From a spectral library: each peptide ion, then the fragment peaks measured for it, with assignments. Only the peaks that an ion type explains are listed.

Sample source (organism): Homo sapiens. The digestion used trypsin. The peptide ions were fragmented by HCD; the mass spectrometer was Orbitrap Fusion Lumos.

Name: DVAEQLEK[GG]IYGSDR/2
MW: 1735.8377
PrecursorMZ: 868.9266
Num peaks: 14
187.108 26 a2+
201.086 26 internal AE
215.102 43 b2+
286.139 39 b3+
415.183 31 b4+
434.199 70 y4+
597.262 94 y5+
710.342 52 y6+
761.874 31 y12++
952.484 50 y7+
1081.535 85 y8+
1194.609 100 y9+
1322.675 46 y10+
1451.717 26 y11+
How sure: very high, 99%

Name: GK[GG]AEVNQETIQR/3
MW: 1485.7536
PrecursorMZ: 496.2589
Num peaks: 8
175.118 39 y1+
300.162 19 b2+
303.177 23 y2+
416.262 22 y3+
500.249 39 b4+
517.311 100 y4+
599.315 26 b5+
646.356 66 y5+
How sure: very high, 99%